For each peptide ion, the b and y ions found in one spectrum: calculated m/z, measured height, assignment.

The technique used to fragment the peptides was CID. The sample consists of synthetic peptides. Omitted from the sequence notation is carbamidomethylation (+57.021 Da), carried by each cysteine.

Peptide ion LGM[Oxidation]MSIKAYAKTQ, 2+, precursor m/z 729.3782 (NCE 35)
248.124 67 y_2
318.148 44 b_3
376.219 44 y_3
447.256 67 y_4
536.221 44 b_5
605.820 111 b_11++
610.320 111 y_5
644.325 89 y_11++
649.305 67 b_6
656.344 999 b_12++
672.836 89 y_12++
681.357 133 y_6
777.400 22 b_7
809.452 178 y_7
848.437 67 b_8
922.536 67 y_8
1009.568 67 y_9
1011.500 111 b_9
1082.537 178 b_10
1140.608 44 y_10
1210.632 266 b_11
1311.680 244 b_12

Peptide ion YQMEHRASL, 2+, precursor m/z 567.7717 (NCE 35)
219.134 20 y_2
290.171 10 y_3
292.129 470 b_2
422.211 110 y_7++
423.170 170 b_3
446.272 200 y_4
458.708 150 b_7++
486.240 100 y_8++
502.224 460 b_8++
552.212 60 b_4
583.331 420 y_5
689.271 70 b_5
712.374 350 y_6
843.414 999 y_7
845.372 80 b_6
916.409 20 b_7
971.473 10 y_8

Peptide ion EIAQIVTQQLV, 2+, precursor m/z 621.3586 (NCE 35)
231.170 20 y_2
359.229 60 y_3
442.230 40 b_4
487.287 70 y_4
555.314 200 b_5
588.335 999 y_5
654.382 929 b_6
687.404 200 y_6
755.430 70 b_7
800.488 50 y_7
883.488 80 b_8
928.546 30 y_8
1011.547 190 b_9
1124.631 30 b_10

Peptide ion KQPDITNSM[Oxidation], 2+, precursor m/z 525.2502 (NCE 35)
166.053 90 y_1
235.124 38 b_4++
253.085 269 y_2
257.161 230 b_2
367.128 154 y_3
442.727 51 b_8++
468.176 897 y_4
469.241 243 b_4
581.260 64 y_5
582.325 986 b_5
683.372 256 b_6
696.287 26 y_6
793.340 999 y_7
797.415 295 b_7
884.447 256 b_8

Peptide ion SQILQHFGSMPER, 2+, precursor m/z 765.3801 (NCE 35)
216.098 30 b_2
329.182 200 b_3
401.214 280 y_3
442.266 90 b_4
480.721 100 y_8++
532.255 120 y_4
544.751 30 y_9++
570.325 40 b_5
601.293 200 y_10++
613.803 20 b_11++
619.287 110 y_5
657.835 370 y_11++
676.308 609 y_6
678.324 10 b_12++
707.383 230 b_6
721.864 30 y_12++
823.377 629 y_7
854.452 320 b_7
911.473 80 b_8
960.436 999 y_8
998.505 90 b_9
1088.494 559 y_9
1129.546 210 b_10
1201.578 290 y_10
1314.662 100 y_11
1355.641 90 b_12

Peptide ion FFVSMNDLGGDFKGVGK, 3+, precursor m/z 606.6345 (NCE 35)
295.144 253 b_2
394.213 57 b_3
481.245 11 b_4
489.274 34 y_10++
546.788 11 y_11++
669.330 126 y_13++
712.846 390 y_14++
762.380 999 y_15++
835.914 115 y_16++
864.457 11 y_9

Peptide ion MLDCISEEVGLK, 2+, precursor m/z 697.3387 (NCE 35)
245.132 100 b_2
260.197 10 y_2
317.218 180 y_3
360.159 110 b_3
416.287 100 y_4
517.763 40 y_9++
520.189 140 b_4
545.329 100 y_5
575.276 110 y_10++
631.818 120 y_11++
633.273 290 b_5
674.372 160 y_6
720.305 40 b_6
761.404 999 y_7
849.348 40 b_7
874.488 300 y_8
978.391 50 b_8
1034.519 270 y_9
1077.459 140 b_9
1134.481 30 b_10
1149.546 729 y_10
1247.565 100 b_11
1262.630 40 y_11

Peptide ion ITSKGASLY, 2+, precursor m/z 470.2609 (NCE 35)
182.081 360 y_1
215.139 310 b_2
295.165 70 y_2
379.724 70 b_8++
382.197 50 y_3
413.719 10 y_8++
430.266 30 b_4
510.256 20 y_5
558.325 110 b_6
638.351 30 y_6
645.357 110 b_7
725.383 999 y_7
758.441 829 b_8
826.430 200 y_8

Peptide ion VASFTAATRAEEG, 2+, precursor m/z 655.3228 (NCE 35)
205.082 60 y_2
258.145 10 b_3
334.124 40 y_3
405.213 90 b_4
453.246 20 b_9++
488.764 100 b_10++
506.261 40 b_5
553.285 220 b_11++
561.263 240 y_5
570.270 40 y_11++
577.298 90 b_6
617.807 999 b_12++
648.335 10 b_7
662.310 140 y_6
733.348 250 y_7
749.383 40 b_8
804.385 170 y_8
905.484 410 b_9
976.521 240 b_10
1052.501 30 y_10
1105.564 549 b_11
1139.533 60 y_11

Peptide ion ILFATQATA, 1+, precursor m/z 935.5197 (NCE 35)
390.198 21 y_4
445.281 21 b_4
491.246 52 y_5
546.329 62 b_5
562.283 42 y_6
674.387 343 b_6
709.352 198 y_7
745.424 999 b_7
846.472 759 b_8

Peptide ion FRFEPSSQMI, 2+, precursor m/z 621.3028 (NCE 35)
263.142 70 y_2
304.177 10 b_2
391.201 20 y_3
478.233 20 y_4
490.235 170 b_8++
547.769 90 y_9++
555.755 999 b_9++
565.265 20 y_5
580.288 240 b_4
662.318 200 y_6
677.341 10 b_5
764.373 40 b_6
851.405 40 b_7
938.429 20 y_8
979.463 210 b_8
1110.504 60 b_9

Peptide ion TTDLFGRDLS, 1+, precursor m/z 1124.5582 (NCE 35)
547.283 30 y_5
578.282 20 b_5
694.352 30 y_6
791.405 90 b_7
807.436 999 y_7
906.432 340 b_8
922.463 70 y_8
1019.516 140 b_9
1023.511 10 y_9

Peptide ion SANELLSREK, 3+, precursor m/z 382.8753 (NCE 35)
159.076 70 b_2
373.232 40 y_6++
437.753 40 y_7++
494.775 999 y_8++
530.293 90 y_9++